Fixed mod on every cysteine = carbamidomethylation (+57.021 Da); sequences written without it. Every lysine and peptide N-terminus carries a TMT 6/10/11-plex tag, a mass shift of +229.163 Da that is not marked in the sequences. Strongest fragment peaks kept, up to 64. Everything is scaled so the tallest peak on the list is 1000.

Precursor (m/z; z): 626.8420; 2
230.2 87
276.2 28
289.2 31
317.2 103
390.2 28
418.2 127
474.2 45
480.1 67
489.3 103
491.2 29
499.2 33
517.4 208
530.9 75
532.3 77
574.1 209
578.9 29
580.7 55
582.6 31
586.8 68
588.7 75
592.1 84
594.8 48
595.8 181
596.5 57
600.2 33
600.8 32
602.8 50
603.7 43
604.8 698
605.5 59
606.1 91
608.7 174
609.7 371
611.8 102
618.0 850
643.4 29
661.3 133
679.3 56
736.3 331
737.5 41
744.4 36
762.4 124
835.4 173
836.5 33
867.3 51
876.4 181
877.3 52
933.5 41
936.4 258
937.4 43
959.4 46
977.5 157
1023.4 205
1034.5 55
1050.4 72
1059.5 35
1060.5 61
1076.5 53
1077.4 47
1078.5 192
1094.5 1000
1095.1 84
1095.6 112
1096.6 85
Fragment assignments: [(276.2, "y2"), (289.2, "a1"), (317.2, "b1"), (390.2, "a2"), (418.2, "b2"), (474.2, "y4-NH3"), (489.3, "a3"), (491.2, "y4"), (499.2, "b3-H2O"), (517.4, "b3"), (618.0, "precursor-H2O^2"), (643.4, "b5-H2O"), (661.3, "b5 or y6-H2O"), (679.3, "y6"), (736.3, "y7"), (744.4, "b6-H2O"), (762.4, "b6"), (835.4, "y8"), (836.5, "y8 isotope"), (876.4, "b7"), (877.3, "b7 isotope"), (936.4, "y9"), (937.4, "y9 isotope"), (959.4, "b8-H2O"), (977.5, "b8"), (1060.5, "b9-H2O"), (1078.5, "b9")]
ID: STVGSTNTTR
Probability: 99%
Modifications: only the fixed ones
Monoisotopic mass: 1251.6622 Da
Cleavages seen: 8 of 9
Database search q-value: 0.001
Protein: Pyruvate kinase II (pykA, P21599)
Observed mass: 1251.669 Da
Stretches of unproven order: S5-T6

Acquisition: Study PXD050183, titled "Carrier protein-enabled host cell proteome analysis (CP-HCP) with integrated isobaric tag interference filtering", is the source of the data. The sample was prepared from Escherichia coli. Conditions of this sample: strain: DH5-alpha; material: cell lysate digest; medium: LB broth. Protease: trypsin. Peptides were fragmented with CID and the spectra were recorded on Orbitrap Fusion. Fragment tolerance: 0.5 m/z.